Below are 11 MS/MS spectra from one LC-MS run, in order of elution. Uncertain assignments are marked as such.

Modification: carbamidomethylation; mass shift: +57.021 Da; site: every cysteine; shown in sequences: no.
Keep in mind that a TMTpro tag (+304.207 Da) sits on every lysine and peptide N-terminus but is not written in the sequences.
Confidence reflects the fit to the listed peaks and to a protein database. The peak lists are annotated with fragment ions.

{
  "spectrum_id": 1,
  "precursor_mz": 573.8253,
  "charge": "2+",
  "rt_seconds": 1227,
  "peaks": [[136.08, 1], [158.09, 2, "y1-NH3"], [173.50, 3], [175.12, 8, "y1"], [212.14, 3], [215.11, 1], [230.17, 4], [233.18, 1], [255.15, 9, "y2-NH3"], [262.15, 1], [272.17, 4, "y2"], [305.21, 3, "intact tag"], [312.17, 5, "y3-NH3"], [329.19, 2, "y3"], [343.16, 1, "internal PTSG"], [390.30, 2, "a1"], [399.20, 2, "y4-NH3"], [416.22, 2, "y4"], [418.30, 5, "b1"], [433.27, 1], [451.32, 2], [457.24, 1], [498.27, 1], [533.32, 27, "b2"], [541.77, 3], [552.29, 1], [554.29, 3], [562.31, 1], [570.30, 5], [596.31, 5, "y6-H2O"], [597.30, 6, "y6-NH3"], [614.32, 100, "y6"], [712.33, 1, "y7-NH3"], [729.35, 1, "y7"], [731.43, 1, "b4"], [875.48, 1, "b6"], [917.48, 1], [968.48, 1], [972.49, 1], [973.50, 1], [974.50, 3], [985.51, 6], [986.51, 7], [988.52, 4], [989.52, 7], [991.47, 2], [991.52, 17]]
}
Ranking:
1. LDPTSGPR - confident, 99%
Explained intensity: 69% | Backbone bonds with an ion: 6 of 7 | Precursor neutral mass: 1145.636 Da

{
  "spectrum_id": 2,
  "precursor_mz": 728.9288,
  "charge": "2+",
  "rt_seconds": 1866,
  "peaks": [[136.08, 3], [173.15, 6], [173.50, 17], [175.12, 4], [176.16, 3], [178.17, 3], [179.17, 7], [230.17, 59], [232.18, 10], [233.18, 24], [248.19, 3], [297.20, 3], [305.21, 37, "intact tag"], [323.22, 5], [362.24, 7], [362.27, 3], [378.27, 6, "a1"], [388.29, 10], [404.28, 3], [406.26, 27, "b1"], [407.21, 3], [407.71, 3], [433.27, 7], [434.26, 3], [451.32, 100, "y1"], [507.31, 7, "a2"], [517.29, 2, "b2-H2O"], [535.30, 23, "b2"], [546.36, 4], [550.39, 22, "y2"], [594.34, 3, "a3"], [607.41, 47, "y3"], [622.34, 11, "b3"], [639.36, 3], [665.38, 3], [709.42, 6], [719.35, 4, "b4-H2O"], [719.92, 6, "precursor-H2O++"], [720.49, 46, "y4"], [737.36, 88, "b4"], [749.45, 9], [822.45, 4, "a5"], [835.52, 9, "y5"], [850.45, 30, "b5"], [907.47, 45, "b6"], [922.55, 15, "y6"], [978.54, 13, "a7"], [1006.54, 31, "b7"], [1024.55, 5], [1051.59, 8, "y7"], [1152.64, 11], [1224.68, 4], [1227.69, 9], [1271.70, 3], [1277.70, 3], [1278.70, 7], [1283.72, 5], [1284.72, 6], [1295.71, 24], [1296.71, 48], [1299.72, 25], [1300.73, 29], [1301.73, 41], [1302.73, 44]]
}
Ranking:
1. TESDLGVK - confident, 99%
Explained intensity: 55% | Backbone bonds with an ion: 7 of 7 | Precursor neutral mass: 1455.843 Da

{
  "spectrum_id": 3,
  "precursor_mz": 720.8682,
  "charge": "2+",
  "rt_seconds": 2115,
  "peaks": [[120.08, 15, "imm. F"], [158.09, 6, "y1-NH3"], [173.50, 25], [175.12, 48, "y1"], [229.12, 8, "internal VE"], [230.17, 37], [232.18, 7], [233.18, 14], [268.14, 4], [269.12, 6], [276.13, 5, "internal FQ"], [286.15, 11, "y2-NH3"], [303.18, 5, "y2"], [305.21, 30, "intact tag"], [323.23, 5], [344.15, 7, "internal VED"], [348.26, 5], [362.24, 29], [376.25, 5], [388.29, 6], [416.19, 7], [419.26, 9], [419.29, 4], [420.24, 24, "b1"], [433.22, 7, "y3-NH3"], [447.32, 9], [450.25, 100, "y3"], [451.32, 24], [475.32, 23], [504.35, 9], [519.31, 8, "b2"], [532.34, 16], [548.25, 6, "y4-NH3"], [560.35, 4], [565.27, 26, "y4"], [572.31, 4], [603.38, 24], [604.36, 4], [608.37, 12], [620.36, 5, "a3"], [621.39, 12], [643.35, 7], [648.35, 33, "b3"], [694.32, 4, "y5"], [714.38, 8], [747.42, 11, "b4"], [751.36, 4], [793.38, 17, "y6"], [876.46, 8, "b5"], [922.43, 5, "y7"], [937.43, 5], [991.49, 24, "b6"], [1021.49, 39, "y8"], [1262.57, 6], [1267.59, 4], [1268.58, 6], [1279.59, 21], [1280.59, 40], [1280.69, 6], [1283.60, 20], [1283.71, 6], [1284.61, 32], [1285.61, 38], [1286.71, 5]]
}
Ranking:
1. DVEVEDFQR - confident, 99%
Explained intensity: 47% | Backbone bonds with an ion: 8 of 8 | Precursor neutral mass: 1439.722 Da

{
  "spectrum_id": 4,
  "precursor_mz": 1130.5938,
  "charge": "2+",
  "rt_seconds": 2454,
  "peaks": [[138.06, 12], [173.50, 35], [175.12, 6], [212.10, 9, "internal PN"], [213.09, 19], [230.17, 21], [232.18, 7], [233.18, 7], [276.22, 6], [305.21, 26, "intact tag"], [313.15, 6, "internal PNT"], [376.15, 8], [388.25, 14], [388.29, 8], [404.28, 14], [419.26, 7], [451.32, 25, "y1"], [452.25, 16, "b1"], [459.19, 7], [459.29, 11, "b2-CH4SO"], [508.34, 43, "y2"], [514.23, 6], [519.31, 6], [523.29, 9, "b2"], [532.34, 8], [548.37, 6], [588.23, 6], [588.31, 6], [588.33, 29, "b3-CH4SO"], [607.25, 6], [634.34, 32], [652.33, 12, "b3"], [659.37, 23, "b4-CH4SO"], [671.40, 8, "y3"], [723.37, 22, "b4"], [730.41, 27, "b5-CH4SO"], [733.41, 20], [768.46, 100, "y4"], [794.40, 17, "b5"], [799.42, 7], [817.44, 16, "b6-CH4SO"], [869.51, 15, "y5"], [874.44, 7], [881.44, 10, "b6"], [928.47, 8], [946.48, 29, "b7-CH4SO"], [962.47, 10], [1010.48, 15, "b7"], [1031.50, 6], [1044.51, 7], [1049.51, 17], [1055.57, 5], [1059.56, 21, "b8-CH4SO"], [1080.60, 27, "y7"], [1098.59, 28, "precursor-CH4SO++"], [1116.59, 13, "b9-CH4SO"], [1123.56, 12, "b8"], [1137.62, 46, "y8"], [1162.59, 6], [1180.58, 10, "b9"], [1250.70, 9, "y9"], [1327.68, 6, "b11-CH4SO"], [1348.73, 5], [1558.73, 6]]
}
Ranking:
1. M(+15.99)AEAASELGPNTPYGK - confident, 99%
Explained intensity: 65% | Backbone bonds with an ion: 14 of 15 | Precursor neutral mass: 2259.173 Da

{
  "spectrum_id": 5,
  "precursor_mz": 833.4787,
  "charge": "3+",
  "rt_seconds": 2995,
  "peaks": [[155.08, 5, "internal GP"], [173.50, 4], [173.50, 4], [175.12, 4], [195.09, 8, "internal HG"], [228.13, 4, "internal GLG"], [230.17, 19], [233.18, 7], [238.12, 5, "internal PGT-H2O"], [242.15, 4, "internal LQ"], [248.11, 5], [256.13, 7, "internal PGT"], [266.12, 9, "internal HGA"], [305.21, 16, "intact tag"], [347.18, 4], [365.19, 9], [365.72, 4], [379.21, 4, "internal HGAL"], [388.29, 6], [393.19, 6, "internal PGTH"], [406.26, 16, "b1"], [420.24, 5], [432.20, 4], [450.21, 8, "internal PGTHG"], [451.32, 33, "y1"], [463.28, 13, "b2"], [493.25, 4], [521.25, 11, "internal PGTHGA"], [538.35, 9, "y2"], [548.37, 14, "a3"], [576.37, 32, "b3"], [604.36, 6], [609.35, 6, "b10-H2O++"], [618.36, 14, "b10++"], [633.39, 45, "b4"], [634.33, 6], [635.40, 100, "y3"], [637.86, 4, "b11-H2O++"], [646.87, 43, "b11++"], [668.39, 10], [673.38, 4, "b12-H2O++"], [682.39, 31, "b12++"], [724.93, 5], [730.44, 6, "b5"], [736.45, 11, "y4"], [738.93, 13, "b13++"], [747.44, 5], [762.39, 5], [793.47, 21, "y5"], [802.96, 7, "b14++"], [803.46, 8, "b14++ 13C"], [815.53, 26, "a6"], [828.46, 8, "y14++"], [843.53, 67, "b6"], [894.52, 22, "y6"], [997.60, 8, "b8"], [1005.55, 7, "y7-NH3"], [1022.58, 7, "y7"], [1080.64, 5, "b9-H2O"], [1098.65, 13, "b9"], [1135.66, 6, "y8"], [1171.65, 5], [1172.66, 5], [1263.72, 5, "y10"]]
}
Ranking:
1. TGLGPLPGTHGALQTGTPSK - confident, 99%
Explained intensity: 85% | Backbone bonds with an ion: 18 of 19 | Precursor neutral mass: 2497.414 Da

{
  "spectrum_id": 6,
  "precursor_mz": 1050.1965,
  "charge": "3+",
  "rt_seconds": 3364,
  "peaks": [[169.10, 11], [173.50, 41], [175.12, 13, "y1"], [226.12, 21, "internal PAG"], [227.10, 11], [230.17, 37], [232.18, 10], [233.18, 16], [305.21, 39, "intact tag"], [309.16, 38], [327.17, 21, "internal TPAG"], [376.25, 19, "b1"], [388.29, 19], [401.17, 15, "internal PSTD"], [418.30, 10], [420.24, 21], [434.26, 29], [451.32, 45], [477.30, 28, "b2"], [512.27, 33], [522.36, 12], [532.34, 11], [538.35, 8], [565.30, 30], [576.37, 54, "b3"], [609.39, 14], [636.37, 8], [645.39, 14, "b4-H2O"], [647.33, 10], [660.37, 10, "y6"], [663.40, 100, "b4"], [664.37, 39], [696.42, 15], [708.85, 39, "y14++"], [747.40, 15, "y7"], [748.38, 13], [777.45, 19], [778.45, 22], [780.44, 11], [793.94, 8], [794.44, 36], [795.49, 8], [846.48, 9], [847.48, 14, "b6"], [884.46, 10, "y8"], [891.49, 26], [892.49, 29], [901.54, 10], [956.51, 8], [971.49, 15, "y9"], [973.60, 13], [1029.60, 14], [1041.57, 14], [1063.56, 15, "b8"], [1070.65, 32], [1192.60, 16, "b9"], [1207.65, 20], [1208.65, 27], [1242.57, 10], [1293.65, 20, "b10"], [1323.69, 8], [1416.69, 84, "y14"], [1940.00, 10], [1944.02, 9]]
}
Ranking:
1. ATVSPSTDETPAGTLPGGSFSHSALSVDR - confident, 99%
Explained intensity: 40% | Backbone bonds with an ion: 14 of 28 | Precursor neutral mass: 3147.568 Da
Further peaks fit a co-eluting peptide: EMVLNPEGEVSSAK, charge 2, m/z 1049.57; its peaks: y1 451.32, y2 522.36, b2 565.30, y3 609.39, b3 664.37, y4 696.42, b4 777.45, y5 795.49, b5 891.49, y9 1207.65

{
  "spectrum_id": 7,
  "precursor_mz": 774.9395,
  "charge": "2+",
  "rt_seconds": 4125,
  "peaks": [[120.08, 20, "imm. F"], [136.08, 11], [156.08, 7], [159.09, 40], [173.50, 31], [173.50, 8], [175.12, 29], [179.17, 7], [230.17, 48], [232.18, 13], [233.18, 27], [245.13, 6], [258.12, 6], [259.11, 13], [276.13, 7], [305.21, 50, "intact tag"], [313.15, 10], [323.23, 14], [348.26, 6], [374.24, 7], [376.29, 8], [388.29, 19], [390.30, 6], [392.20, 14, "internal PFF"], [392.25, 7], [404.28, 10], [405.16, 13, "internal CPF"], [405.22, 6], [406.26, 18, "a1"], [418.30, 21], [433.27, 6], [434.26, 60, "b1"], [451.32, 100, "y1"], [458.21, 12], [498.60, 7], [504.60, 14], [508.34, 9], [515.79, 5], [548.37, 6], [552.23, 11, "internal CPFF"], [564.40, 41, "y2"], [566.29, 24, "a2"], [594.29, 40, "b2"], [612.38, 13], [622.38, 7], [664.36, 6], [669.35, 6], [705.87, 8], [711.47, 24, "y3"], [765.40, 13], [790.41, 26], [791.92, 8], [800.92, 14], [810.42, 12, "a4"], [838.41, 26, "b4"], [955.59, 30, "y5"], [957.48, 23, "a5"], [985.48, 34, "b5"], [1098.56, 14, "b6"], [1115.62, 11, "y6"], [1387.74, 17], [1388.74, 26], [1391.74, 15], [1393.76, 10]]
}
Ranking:
1. ECPFFIK - tentative, 60%
2. something else - tentative, 40%
Precursor neutral mass: 1547.864 Da

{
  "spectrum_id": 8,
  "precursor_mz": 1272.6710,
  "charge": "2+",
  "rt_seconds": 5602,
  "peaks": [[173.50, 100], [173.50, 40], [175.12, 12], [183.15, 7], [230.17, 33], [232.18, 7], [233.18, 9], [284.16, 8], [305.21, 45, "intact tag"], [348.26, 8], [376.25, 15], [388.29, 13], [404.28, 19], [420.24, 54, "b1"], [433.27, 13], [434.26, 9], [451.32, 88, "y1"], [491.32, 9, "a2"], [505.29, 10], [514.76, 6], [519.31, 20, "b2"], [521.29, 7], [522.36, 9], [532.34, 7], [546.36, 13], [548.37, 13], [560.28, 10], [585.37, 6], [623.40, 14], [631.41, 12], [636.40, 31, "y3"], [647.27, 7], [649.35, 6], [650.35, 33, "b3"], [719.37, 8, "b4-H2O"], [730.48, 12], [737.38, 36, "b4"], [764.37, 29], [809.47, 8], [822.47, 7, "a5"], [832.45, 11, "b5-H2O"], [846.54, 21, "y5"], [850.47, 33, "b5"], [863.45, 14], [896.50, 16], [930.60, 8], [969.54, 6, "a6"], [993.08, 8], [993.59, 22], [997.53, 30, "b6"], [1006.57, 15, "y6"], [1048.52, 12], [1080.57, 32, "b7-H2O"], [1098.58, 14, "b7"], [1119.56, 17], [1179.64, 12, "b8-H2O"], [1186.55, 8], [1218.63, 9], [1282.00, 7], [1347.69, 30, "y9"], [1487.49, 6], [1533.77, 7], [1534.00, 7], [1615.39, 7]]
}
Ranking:
1. DVMSLFTVPEDCPIGQK - confident, 99%
Explained intensity: 47% | Backbone bonds with an ion: 12 of 16 | Precursor neutral mass: 2543.327 Da

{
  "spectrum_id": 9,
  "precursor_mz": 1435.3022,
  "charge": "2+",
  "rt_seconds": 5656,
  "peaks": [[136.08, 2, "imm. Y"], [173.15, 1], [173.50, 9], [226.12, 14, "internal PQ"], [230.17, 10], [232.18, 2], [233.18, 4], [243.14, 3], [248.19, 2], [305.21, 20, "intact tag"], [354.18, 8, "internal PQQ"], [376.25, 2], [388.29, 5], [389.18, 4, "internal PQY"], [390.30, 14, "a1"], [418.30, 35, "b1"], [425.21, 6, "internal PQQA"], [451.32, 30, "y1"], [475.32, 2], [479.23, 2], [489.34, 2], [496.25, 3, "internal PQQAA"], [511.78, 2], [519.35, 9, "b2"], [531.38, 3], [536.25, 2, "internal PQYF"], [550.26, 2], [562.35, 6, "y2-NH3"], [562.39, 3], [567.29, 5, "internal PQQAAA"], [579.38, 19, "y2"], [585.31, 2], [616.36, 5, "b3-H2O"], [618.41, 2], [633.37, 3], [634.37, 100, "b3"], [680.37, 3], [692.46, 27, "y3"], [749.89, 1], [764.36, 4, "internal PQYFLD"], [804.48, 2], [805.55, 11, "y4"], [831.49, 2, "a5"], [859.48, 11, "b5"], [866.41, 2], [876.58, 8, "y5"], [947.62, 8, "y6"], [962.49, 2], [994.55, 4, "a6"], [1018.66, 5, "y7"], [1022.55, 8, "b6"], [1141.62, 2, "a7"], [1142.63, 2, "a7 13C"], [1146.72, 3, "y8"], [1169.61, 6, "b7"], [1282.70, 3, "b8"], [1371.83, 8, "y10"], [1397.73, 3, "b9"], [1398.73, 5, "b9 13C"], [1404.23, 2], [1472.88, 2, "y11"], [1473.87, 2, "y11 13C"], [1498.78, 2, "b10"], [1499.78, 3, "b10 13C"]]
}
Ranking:
1. ITDPQYFLDTPQQAAAILQK - confident, 99%
Explained intensity: 85% | Backbone bonds with an ion: 17 of 19 | Precursor neutral mass: 2868.590 Da

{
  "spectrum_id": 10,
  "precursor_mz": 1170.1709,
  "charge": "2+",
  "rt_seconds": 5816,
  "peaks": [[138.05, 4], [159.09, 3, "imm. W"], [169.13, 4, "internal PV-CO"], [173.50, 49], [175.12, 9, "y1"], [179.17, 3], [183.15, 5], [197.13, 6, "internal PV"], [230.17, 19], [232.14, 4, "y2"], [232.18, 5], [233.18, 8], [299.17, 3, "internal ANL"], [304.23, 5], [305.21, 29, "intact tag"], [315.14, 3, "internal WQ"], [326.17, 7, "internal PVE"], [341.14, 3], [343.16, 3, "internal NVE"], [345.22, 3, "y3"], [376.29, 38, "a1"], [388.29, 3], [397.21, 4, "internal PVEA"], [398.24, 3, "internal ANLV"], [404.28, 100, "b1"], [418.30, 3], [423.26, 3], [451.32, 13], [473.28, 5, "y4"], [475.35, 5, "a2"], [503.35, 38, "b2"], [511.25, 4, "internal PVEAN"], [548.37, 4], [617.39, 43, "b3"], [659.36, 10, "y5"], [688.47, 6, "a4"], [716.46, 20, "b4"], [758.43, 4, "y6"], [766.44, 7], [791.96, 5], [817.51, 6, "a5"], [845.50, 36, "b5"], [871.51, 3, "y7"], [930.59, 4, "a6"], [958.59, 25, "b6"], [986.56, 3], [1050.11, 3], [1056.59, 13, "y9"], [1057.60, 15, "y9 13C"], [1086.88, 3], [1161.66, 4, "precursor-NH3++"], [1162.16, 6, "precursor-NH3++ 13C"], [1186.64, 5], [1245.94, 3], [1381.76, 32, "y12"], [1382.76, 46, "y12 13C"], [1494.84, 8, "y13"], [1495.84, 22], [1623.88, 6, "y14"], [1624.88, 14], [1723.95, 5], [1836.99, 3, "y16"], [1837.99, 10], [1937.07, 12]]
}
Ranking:
1. VVNVELPVEANLVWQLGR - confident, 99%
Explained intensity: 72% | Backbone bonds with an ion: 14 of 17 | Precursor neutral mass: 2338.327 Da

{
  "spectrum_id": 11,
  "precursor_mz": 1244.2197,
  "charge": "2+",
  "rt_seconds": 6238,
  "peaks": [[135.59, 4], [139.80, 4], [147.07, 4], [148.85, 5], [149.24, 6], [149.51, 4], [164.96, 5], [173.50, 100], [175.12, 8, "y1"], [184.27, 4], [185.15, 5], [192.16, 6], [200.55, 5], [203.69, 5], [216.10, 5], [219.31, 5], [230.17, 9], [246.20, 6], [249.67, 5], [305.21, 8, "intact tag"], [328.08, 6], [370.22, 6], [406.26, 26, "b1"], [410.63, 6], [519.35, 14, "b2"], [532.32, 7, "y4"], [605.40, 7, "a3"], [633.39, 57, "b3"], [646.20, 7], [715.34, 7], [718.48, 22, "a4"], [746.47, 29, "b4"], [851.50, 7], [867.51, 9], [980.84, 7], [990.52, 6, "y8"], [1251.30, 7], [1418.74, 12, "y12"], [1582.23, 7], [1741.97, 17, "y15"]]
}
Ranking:
1. TINIPLLTVVEMAQQPFLR - fairly confident, 90%
Explained intensity: 46% | Backbone bonds with an ion: 8 of 18 | Precursor neutral mass: 2486.425 Da

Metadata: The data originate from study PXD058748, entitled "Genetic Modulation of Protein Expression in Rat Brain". Taxonomy: Rattus norvegicus. Conditions of this sample: material: whole brain. The sample was digested using trypsin. How were the spectra acquired? On Orbitrap Fusion, using HCD.